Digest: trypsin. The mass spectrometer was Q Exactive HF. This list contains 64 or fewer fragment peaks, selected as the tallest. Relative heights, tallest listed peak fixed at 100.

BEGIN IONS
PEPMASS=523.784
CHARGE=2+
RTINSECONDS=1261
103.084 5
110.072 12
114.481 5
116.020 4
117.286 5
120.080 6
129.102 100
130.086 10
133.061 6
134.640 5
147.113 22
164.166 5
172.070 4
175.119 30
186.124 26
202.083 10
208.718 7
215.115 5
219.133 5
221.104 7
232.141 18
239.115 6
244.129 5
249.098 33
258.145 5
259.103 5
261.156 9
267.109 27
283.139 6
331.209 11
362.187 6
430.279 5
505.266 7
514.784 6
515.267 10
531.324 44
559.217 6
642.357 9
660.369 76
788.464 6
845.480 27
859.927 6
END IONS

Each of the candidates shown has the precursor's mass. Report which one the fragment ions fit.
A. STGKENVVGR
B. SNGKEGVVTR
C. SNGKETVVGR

Answer: C
Matched b and y fragment ions: 4 for A, 7 for B and 10 for C.

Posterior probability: 99%
Assignments:
| m/z | ion |
|---|---|
| 172.070 | NG internal |
| 175.119 | y1 |
| 186.124 | GK internal |
| 202.083 | b2 |
| 215.115 | y2-NH3 |
| 232.141 | y2 |
| 258.145 | KE internal |
| 259.103 | b3 |
| 331.209 | y3 |
| 430.279 | y4 |
| 514.784 | precursor-H2O²⁺ |
| 515.267 | precursor-NH3²⁺ |
| 531.324 | y5 |
| 642.357 | y6-H2O |
| 660.369 | y6 |
| 788.464 | y7 |
| 845.480 | y8 |